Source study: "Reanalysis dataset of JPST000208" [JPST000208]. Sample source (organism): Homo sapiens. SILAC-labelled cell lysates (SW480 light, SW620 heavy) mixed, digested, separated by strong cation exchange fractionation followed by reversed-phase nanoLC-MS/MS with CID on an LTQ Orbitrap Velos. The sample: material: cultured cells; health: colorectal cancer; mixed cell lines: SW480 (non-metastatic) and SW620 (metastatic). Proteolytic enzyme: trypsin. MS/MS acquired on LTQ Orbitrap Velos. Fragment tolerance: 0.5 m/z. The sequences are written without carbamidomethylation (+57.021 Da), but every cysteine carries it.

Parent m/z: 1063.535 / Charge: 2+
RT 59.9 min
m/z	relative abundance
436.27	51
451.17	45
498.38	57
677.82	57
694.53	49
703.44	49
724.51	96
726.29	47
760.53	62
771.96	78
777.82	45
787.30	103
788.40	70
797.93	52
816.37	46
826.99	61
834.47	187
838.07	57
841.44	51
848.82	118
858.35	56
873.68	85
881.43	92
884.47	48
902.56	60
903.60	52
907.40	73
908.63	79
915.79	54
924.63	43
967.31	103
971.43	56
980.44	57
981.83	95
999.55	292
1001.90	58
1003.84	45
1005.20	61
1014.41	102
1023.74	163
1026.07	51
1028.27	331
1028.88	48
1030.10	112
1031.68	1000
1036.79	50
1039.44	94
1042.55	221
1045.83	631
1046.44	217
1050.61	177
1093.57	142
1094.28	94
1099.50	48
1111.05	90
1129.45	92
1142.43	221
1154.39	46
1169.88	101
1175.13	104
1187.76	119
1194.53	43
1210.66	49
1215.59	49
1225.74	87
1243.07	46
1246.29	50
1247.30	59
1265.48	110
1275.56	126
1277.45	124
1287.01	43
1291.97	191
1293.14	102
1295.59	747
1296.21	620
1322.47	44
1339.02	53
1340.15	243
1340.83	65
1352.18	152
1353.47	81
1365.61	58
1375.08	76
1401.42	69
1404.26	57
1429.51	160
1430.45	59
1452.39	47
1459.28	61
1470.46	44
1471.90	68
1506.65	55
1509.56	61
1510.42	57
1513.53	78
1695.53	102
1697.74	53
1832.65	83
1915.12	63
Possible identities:
#1 GIGIENIHYLNDGLWHM[Oxidation]K | very strong
Modified residues: oxidation on M17
Elemental formula: C96H144N26O27S
Theoretical neutral mass: 2125.0415 Da
Bond coverage: 6 of 17
Annotation: 999.55 (y8-17); 834.47 (b8); 1429.51 (y11); 1093.57 (b10-17); 1275.56 (y10-17); 787.30 (y6); 1129.45 (y9); 771.96 (y12^2+); 902.56 (y7); 1430.45 (y11 isotope); 980.44 (b9-17); 816.37 (b8-18)